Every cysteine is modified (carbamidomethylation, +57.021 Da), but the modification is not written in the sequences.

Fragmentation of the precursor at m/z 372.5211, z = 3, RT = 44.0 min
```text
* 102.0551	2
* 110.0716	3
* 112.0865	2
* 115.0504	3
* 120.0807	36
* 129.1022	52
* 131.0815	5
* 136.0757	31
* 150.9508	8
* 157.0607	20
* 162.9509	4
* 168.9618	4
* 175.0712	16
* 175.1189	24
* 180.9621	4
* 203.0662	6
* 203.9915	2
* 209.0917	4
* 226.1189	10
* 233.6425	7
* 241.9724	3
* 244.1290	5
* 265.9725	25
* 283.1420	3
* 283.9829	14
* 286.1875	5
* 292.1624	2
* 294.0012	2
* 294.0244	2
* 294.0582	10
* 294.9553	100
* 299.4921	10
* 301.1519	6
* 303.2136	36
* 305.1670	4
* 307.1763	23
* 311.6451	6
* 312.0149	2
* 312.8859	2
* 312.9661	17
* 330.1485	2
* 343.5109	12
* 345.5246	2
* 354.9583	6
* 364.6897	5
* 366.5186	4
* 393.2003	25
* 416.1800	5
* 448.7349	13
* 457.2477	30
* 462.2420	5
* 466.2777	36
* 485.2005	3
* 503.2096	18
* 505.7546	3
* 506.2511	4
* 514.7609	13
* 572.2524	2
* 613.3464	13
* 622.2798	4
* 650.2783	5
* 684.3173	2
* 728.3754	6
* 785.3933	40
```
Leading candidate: SDKGDFYKR (confidence 0.99)
Molecular formula: C49H74N14O16
Precursor error: +0.7 ppm
Intensity explained: 57%
Backbone bonds with an ion: 8 of 8
Precursor neutral mass: 1114.541 Da
Annotation:
```text
* 102.0551	2 = ?
* 110.0716	3 = ?
* 112.0865	2 = immonium R-NH3
* 115.0504	3 = ?
* 120.0807	36 = immonium F
* 129.1022	52 = ?
* 131.0815	5 = ?
* 136.0757	31 = immonium Y
* 150.9508	8 = ?
* 157.0607	20 = ?
* 162.9509	4 = ?
* 168.9618	4 = ?
* 175.0712	16 = a(2)
* 175.1189	24 = y(1)
* 180.9621	4 = ?
* 203.0662	6 = b(2)
* 203.9915	2 = ?
* 209.0917	4 = ?
* 226.1189	10 = ?
* 233.6425	7 = y(3)++
* 241.9724	3 = ?
* 244.1290	5 = internal DK
* 265.9725	25 = ?
* 283.1420	3 = ?
* 283.9829	14 = ?
* 286.1875	5 = y(2)-NH3
* 292.1624	2 = ?
* 294.0012	2 = ?
* 294.0244	2 = ?
* 294.0582	10 = ?
* 294.9553	100 = ?
* 299.4921	10 = ?
* 301.1519	6 = internal DKG
* 303.2136	36 = y(2)
* 305.1670	4 = y(7)+++
* 307.1763	23 = y(4)++
* 311.6451	6 = ?
* 312.0149	2 = ?
* 312.8859	2 = ?
* 312.9661	17 = ?
* 330.1485	2 = ?
* 343.5109	12 = y(8)+++
* 345.5246	2 = ?
* 354.9583	6 = ?
* 364.6897	5 = y(5)++
* 366.5186	4 = precursor-H2O+++
* 393.2003	25 = y(6)++
* 416.1800	5 = internal DKGD
* 448.7349	13 = y(7)-NH3++
* 457.2477	30 = y(7)++
* 462.2420	5 = ?
* 466.2777	36 = y(3)
* 485.2005	3 = b(5)-H2O
* 503.2096	18 = b(5)
* 505.7546	3 = y(8)-H2O++
* 506.2511	4 = y(8)-NH3++
* 514.7609	13 = y(8)++
* 572.2524	2 = ?
* 613.3464	13 = y(4)
* 622.2798	4 = a(6)
* 650.2783	5 = b(6)
* 684.3173	2 = ?
* 728.3754	6 = y(5)
* 785.3933	40 = y(6)
```

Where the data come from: Organism of origin: Homo sapiens. The digesting enzyme was trypsin. Ion dissociation was performed by HCD.